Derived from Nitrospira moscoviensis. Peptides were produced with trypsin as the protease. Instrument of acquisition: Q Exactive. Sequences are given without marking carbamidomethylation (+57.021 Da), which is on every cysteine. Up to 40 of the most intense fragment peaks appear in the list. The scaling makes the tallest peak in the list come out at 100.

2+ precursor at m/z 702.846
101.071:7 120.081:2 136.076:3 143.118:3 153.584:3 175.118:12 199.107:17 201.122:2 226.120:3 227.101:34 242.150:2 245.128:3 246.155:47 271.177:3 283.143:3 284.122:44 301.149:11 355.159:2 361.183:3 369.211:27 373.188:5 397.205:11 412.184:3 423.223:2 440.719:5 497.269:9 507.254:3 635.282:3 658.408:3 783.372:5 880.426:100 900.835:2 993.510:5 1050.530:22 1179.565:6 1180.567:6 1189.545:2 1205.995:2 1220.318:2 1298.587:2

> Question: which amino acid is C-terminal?
R, arginine.

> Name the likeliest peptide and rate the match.
GAPEGLPFQFDAR
Confidence: 99%

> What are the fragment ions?
175.118 = y(1), 246.155 = y(2), 361.183 = y(3), 783.372 = y(6), 880.426 = y(7), 440.719 = y(7)++, 993.510 = y(8), 497.269 = y(8)++, 1050.530 = y(9), 1179.565 = y(10), 226.120 = b(3), 355.159 = b(4), 412.184 = b(5), 507.254 = b(6)-H2O, 101.071 = a(2), 199.107 = internal PE-CO, 227.101 = internal PE, 245.128 = internal PF, 284.122 = internal PEG, 373.188 = internal PFQ, 397.205 = internal PEGL, 635.282 = internal PFQFD, 120.081 = immonium F, 1180.567 = y(10) M+1

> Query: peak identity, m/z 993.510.
Ion: y(8). m/z: 993.510. Corresponds to the last 8 residues (LPFQFDAR), charge 1+.

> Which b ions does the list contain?
b3, b4 and b5.

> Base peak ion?
Peak m/z 880.426 -> y(7): the last 7 residues (PFQFDAR), charge 1+.

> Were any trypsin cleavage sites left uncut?
No.